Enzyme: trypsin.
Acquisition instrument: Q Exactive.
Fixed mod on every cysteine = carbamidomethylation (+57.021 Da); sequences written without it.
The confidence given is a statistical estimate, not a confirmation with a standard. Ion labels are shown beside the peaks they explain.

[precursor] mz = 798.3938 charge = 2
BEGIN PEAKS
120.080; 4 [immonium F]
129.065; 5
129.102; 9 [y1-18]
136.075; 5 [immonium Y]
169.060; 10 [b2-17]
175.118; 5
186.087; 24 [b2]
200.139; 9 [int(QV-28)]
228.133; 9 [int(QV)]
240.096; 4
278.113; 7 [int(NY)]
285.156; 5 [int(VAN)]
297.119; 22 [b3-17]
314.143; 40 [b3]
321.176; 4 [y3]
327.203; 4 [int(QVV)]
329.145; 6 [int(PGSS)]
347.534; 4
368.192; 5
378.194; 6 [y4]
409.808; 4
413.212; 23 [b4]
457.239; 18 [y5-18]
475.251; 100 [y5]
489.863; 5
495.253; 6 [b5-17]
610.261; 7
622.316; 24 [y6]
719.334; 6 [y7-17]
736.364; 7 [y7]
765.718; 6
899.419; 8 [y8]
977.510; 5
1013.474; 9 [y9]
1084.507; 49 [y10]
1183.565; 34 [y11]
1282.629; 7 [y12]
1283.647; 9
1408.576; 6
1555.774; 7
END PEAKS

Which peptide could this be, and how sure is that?
GQQVVANYNFPGSSK
Confidence in the match: secure
Other contenders: none found

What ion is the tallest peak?
The ion observed at m/z 475.251 is y5. It represents the last 5 residues (PGSSK), charge 1+.

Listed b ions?
b2, b3 and b4.